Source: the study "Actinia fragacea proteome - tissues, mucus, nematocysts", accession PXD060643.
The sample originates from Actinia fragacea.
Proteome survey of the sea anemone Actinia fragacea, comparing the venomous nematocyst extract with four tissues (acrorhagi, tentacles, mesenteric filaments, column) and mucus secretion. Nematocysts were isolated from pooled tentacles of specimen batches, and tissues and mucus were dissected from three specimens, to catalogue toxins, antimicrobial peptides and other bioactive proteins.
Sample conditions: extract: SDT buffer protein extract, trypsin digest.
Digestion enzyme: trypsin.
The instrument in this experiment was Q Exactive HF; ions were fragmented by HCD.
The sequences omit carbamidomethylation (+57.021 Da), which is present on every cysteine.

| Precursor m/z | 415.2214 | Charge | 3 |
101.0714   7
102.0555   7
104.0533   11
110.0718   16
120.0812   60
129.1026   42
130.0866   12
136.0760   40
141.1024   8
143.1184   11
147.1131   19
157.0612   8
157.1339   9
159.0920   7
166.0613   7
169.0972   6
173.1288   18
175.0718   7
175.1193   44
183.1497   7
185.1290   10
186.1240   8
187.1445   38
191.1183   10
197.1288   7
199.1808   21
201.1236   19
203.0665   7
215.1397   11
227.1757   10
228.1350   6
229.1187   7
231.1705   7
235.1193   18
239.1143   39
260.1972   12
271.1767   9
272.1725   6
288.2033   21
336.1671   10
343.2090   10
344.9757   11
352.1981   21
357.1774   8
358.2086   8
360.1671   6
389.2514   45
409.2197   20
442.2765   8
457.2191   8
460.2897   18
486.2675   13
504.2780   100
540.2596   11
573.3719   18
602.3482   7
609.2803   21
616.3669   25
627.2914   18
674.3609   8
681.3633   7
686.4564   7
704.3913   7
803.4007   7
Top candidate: THIGMSIDTLR
Posterior probability: 99%
Mods: none
Molecular formula: C52H90N16O17S
Monoisotopic mass: 1242.6391 Da
Error: +2.7 ppm
Bonds covered: 9 of 10
Identified fragments:
504.2780  y4
389.2514  y3
175.1193  y1
239.1143  b2
609.2803  b6-H2O
288.2033  y2
352.1981  b3
409.2197  b4
627.2914  b6
110.0718  imm H
486.2675  y4-H2O
104.0533  imm M
540.2596  b5
271.1767  y2-NH3
186.1240  y3-H2O^2
704.3913  y6